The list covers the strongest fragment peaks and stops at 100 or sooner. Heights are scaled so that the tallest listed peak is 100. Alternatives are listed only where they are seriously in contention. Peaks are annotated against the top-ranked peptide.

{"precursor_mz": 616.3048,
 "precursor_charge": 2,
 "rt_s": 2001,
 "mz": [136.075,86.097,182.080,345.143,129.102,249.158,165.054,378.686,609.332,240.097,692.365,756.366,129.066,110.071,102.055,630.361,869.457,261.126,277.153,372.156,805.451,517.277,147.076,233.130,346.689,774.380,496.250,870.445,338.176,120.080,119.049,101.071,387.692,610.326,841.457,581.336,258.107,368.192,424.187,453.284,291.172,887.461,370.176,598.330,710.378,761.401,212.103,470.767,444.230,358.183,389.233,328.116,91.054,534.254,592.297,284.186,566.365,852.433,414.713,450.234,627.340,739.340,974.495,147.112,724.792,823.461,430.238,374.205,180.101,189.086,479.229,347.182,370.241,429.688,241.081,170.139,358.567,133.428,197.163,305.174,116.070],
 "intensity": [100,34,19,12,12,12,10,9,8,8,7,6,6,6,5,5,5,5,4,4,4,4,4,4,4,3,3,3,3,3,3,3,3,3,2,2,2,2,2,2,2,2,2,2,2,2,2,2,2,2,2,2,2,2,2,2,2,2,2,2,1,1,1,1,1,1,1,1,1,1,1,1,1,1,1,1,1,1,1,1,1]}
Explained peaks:
86.097,imm L/I
101.071,imm Q
102.055,a1
136.075,imm Y
182.080,y1
233.130,internal LM(+15.99)-CO
240.097,b2-H2O
241.081,b2-NH3
249.158,internal LY-CO
258.107,b2
261.126,internal LM(+15.99)
277.153,internal LY
305.174,b5-H2O++
345.143,y2
368.192,b3-H2O
370.241,internal KQL
374.205,internal LM(+15.99)L
378.686,b6-H2O++
387.692,b6++
424.187,internal M(+15.99)LY
444.230,b7++
496.250,b4-H2O
517.277,internal KQLM(+15.99)
609.332,b5-H2O
610.326,b5-H2O iso1
627.340,b5
710.378,b6-CH4SO
756.366,b6-H2O
774.380,b6
823.461,b7-CH4SO
869.457,b7-H2O
887.461,b7
974.495,y7
Hits:
1. EQKQLM(+15.99)LYY, 99%
PTMs: oxidation on M6
Chemical formula: C56H86N12O17S
Monoisotopic mass: 1230.5955 Da
Error: -0.3 ppm
Matched intensity: 68%
Bond coverage: 5 of 8
Protein match: Cilia- and flagella-associated protein 298 (CFAP298, P57076)
Protein's organism: Homo sapiens
Neutral mass: 1230.595 Da
Order taken from the database: E1-Q2, K3-L5

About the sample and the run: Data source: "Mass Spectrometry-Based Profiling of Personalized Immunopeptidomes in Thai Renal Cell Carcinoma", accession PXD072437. The specimen is from Homo sapiens. The sample: material: kidney tumour tissue; clinical group: renal cell carcinoma; extract: HLA class I immunopeptides (W6/32 immunoprecipitation); fraction: 4. There was no protease digestion in this experiment. The instrument used was Q Exactive HF.